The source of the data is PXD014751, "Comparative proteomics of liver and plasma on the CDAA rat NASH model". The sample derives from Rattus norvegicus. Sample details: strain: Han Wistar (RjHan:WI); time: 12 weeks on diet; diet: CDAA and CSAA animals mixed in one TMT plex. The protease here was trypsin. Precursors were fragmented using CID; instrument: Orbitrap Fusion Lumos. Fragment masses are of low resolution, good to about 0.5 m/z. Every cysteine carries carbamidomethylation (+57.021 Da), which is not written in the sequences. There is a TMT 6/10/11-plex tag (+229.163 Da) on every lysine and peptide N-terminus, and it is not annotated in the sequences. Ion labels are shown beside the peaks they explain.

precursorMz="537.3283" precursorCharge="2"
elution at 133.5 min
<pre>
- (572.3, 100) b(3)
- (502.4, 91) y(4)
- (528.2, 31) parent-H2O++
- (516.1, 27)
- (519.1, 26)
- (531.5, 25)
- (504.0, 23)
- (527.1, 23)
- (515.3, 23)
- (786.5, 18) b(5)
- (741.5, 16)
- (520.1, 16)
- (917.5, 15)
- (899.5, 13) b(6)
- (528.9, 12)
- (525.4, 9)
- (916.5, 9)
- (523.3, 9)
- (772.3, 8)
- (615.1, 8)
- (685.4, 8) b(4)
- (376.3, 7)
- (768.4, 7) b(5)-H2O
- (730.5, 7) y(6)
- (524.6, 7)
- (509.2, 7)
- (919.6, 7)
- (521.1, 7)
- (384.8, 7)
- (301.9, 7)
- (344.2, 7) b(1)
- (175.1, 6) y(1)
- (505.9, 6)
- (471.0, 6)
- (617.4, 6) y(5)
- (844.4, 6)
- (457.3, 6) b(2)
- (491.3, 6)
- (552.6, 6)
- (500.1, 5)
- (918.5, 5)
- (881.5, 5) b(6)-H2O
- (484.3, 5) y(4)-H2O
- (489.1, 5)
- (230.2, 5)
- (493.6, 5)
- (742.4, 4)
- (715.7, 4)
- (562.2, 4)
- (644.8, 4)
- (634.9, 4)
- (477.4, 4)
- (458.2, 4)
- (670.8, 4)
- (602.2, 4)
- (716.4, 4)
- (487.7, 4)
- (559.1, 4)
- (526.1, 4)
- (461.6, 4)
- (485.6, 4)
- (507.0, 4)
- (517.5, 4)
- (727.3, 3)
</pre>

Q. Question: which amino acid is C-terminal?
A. It is arginine (R).

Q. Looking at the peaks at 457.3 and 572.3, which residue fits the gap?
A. Peak-to-peak difference 115.0; matches aspartate (D), residue mass 115.0.

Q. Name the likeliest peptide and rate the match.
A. NIDLTLR
Confidence: secure
Alternative assignments: n/a

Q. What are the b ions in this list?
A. b1, b2, b3, b4, b5 and b6.

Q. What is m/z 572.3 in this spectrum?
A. Ion: b(3). m/z: 572.3. Corresponds to the first 3 residues (NID), charge 1+.